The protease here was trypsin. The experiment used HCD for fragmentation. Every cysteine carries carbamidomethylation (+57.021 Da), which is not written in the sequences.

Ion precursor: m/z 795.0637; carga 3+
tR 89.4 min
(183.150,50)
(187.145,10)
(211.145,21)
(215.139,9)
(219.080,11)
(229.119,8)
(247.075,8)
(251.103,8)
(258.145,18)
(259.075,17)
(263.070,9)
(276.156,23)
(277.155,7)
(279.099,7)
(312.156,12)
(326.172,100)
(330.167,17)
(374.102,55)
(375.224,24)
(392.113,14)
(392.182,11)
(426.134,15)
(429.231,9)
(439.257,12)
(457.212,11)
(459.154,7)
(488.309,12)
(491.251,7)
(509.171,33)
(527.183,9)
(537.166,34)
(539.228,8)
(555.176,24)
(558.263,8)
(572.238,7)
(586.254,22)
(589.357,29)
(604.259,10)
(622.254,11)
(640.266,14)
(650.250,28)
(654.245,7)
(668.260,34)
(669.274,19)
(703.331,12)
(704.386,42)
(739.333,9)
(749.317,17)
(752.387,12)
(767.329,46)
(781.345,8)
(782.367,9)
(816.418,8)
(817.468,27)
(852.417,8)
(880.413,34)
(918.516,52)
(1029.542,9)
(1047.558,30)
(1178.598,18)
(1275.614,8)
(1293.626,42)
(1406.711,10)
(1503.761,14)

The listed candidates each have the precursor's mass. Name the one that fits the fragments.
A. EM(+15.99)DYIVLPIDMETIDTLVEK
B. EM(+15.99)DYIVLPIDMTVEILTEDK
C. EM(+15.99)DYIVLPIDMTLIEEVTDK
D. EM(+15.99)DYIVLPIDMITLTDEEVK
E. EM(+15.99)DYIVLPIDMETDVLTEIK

Candidate A: EM(+15.99)DYIVLPIDMETIDTLVEK. The b and y ion matches total 18 for A, 11 for B, 11 for C, 12 for D and 13 for E.

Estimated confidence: 99%
Fragment matches:
- PID internal, 326.172
- b3-H2O, 374.102
- y8, 918.516
- LP-CO internal, 183.150
- b6, 767.329
- y6, 704.386
- y11, 1293.626
- b7, 880.413
- b5, 668.260
- b4-H2O, 537.166
- y9, 1047.558
- y5, 589.357
- b5-H2O, 650.250
- y7, 817.468
- y3, 375.224
- b4, 555.176
- y2, 276.156
- PIDME internal, 586.254
- LP internal, 211.145
- y2-H2O, 258.145
- y10, 1178.598
- b6-H2O, 749.317
- b2-H2O, 259.075
- TID internal, 330.167
- M(+15.99)DY internal, 426.134
- y13, 1503.761
- b3, 392.113
- a5, 640.266
- TID-H2O internal, 312.156
- b6-CH4SO, 703.331
- y13++, 752.387
- LPID internal, 439.257
- y4, 488.309
- DM-CO internal, 219.080
- PIDM internal, 457.212
- DYI internal, 392.182
- TI-CO internal, 187.145
- b5-CH4SO, 604.259
- y12, 1406.711
- y9-H2O, 1029.542
- a6, 739.333
- a4, 527.183
- TI internal, 215.139
- M(+15.99)D internal, 263.070
- y11-H2O, 1275.614
- DM internal, 247.075
- a7, 852.417
- b7-CH4SO, 816.418
- ID internal, 229.119
- DY-CO internal, 251.103
- DYIV internal, 491.251
- DY internal, 279.099
- YI internal, 277.155